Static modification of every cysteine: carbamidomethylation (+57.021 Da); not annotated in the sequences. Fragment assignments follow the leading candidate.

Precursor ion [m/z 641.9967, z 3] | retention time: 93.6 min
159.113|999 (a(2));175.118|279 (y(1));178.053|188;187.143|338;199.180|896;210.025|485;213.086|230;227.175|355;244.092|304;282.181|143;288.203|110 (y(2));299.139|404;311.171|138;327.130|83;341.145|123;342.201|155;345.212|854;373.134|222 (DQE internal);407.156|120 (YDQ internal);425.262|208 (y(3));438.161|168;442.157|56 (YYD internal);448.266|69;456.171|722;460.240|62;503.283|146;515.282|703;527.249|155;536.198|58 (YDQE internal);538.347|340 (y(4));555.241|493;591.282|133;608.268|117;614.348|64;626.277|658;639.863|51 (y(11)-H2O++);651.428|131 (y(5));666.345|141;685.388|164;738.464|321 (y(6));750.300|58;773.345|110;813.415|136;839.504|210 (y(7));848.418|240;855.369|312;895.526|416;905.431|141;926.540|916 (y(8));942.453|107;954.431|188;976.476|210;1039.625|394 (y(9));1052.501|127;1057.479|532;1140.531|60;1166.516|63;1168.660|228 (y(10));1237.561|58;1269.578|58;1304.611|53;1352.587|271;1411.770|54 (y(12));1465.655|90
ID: SVYYDQEISTSILHLR
Estimated confidence: very strong, 99%
Modifications: none | Chemical formula: C86H134N22O28 | Calculated monoisotopic mass: 1922.9738 Da | Mass error: -2.9 ppm | Share of listed intensity explained: 29% | Cleavages seen: 11 of 15 | Protein: Thyroxine-binding globulin (LOC106585699, A0A1S3PJY5) | Taxon: Salmo salar | Neutral mass: 1922.968 Da

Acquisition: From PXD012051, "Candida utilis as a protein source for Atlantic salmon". Organism of origin: Salmo salar. Sample details: material: blood plasma. The sample was digested using trypsin. The data come from Q Exactive.